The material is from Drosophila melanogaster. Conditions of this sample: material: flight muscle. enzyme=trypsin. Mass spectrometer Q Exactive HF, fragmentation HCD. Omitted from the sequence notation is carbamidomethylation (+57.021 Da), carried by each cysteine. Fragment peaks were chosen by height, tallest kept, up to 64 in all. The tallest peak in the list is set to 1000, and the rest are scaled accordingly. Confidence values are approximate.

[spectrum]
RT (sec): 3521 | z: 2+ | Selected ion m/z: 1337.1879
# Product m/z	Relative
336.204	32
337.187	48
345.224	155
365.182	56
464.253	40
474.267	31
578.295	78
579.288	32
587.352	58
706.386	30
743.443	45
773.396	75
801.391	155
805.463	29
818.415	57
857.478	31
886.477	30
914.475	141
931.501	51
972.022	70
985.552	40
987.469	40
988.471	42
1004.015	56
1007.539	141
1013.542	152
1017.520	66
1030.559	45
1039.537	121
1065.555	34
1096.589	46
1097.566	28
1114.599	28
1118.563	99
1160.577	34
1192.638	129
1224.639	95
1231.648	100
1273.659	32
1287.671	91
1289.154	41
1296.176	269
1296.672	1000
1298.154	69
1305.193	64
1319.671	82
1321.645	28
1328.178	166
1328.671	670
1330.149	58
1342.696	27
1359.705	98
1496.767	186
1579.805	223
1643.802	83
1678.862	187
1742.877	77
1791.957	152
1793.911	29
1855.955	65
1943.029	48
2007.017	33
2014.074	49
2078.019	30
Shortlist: no confident match